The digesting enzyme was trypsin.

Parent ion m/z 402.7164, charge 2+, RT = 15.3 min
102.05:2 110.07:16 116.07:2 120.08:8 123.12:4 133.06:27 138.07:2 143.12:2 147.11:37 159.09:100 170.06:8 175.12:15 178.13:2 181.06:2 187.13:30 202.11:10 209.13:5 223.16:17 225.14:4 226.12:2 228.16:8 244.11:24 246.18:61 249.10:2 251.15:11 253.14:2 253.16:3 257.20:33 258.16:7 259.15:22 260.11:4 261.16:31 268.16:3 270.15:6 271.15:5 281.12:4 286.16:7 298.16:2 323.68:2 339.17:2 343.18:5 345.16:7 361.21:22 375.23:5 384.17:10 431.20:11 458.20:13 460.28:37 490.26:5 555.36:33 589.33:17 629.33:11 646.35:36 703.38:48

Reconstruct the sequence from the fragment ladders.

From precursor m/z 402.7164 and charge 2+, the neutral mass comes to 803.418 Da.

y series, C-terminal residue first, counted from water plus a proton (19.018):
y1 147.11: +128.09 = K
y2 246.18: +99.07 = V
y3 361.21: +115.03 = D
y4 460.28: +99.07 = V
y5 646.35: +186.07 = W
y6 703.38: +57.03 = G
Between the last y ion and the whole peptide (MH+): 101.05 = T

The peptide TGWVDVK is the match, with a theoretical mass of 803.418 Da.

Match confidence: 0.99
Fragment ions: 147.11 y1, 246.18 y2, 323.68 y5++, 343.18 y6-H2O++, 345.16 b3, 361.21 y3, 458.20 internal GWVD, 460.28 y4, 629.33 y5-NH3, 646.35 y5, 703.38 y6